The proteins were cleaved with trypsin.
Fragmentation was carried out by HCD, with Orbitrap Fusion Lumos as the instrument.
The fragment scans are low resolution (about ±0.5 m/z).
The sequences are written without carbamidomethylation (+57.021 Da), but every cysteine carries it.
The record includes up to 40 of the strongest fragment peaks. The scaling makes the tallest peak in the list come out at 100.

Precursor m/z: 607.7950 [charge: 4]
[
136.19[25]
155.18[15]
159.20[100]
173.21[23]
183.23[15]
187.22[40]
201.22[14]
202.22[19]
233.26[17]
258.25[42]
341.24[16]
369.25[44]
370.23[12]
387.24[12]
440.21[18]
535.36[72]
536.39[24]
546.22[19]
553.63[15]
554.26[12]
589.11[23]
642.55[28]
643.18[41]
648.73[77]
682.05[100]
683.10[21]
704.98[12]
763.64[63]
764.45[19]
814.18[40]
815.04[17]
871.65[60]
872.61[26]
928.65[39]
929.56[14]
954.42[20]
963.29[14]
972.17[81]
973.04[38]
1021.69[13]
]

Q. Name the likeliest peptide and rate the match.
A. EAWVSNDTYWELRKDPGFSK (prob. 99%)

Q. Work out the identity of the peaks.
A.
mz,ion
136.19,Y immonium
159.20,W immonium
173.21,a2
201.22,b2
369.25,b3-H2O
370.23,b3-H2O+i
387.24,b3
535.36,y5
536.39,y5+i
589.11,y10(2+)
648.73,y16(3+)
682.05,y11(2+)
763.64,y12(2+)
814.18,y13(2+)
871.65,y14(2+)
928.65,y15(2+)
972.17,y16(2+)
1021.69,y17(2+)

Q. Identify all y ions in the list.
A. y5, y10, y11, y12, y13, y14, y15, y16 and y17.